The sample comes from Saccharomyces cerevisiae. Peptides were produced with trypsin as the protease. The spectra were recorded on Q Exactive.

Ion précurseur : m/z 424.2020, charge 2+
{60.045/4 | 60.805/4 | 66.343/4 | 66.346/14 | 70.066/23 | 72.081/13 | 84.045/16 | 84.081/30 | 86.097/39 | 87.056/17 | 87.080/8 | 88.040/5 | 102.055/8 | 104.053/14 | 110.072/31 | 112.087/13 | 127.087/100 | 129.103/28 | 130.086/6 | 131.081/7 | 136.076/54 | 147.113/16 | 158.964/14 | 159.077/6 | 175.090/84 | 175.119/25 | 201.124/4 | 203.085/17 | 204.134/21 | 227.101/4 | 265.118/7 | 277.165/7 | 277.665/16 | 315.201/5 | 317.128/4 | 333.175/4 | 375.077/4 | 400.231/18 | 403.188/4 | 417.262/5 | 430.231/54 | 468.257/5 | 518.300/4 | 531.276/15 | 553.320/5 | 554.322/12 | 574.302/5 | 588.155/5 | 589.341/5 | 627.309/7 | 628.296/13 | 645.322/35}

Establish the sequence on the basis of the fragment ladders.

Neutral mass 846.389 Da (precursor m/z 424.2020, 2+).

y ladder as read from the C-terminus, with water plus a proton (19.018) as the base:
y1 147.113: +128.095 = K
y2 204.134: +57.021 = G
y3 333.175: +129.041 = E
y4 430.231: +97.056 = P
y5 531.276: +101.045 = T
y6 645.322: +114.046 = N
Last y -> MH+ (whole peptide): 202.07 = a gap that could be A + M, or D + S

The b series goes from the N-terminus, and its starting value is a proton (1.007):
b2 203.085: +202.078 = a gap that could be A + M, or D + S, or T + T
b3 317.128: +114.043 = N

Partial sequence: [gap 202.078]NTPEGK.

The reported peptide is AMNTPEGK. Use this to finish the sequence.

Gap 202.078 -> AM (202.078)
Its calculated mass is 846.391 Da, and the precursor gives 846.389.

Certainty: 99%
Annotated peaks: 70.066 (P immonium), 84.045 (E-H2O immonium), 84.081 (K-NH3 immonium), 87.056 (N immonium), 102.055 (E immonium), 104.053 (M immonium), 129.103 (y1-H2O), 130.086 (y1-NH3), 147.113 (y1), 175.090 (a2), 203.085 (b2), 204.134 (y2), 317.128 (b3), 333.175 (y3), 430.231 (y4), 531.276 (y5), 627.309 (y6-H2O), 628.296 (y6-NH3), 645.322 (y6)